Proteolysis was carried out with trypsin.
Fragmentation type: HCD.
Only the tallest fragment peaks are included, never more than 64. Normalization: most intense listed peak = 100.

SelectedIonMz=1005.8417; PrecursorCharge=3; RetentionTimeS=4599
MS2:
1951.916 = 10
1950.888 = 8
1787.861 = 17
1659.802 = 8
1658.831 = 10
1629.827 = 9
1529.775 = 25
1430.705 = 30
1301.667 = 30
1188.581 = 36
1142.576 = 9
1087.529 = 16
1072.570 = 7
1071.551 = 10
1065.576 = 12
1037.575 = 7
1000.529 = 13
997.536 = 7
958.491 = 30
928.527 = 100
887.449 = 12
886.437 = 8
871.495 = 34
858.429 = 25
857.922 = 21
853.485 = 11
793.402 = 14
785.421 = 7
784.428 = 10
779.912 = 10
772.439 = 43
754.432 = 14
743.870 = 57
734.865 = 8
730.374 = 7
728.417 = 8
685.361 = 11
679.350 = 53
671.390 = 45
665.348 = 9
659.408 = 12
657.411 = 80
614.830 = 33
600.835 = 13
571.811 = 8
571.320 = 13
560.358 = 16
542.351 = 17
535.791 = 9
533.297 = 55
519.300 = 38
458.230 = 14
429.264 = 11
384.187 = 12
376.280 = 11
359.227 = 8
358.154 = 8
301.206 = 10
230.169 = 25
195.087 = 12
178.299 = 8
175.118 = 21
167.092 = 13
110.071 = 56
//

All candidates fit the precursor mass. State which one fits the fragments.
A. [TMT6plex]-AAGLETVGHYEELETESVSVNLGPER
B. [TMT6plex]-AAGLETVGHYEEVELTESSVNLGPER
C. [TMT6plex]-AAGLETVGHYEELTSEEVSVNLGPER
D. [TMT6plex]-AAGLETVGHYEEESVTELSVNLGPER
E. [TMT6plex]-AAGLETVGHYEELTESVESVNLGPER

B, [TMT6plex]-AAGLETVGHYEEVELTESSVNLGPER. The counts of b and y ions that match are 20 for A, 27 for B, 20 for C, 20 for D and 20 for E.

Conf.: 0.99
Annotation: {"175.12": "y1", "458.23": "y4", "571.32": "y5", "685.36": "y6", "784.43": "y7", "958.49": "y9", "1087.53": "y10", "1188.58": "y11", "1301.67": "y12", "1430.71": "y13", "1529.78": "y14", "1658.83": "y15", "1787.86": "y16", "301.21": "b1", "429.26": "b3", "542.35": "b4", "671.39": "b5", "772.44": "b6", "871.50": "b7", "928.53": "b8", "1065.58": "b9", "533.30": "b9++", "614.83": "b10++", "679.35": "b11++", "743.87": "b12++", "793.40": "b13++", "857.92": "b14++", "384.19": "y3-NH3", "754.43": "b6-H2O", "853.49": "b7-H2O", "734.87": "b12-H2O++", "167.09": "int. GH-CO", "195.09": "int. GH", "110.07": "H immonium", "230.17": "tag ion", "858.43": "b14++ 13C"}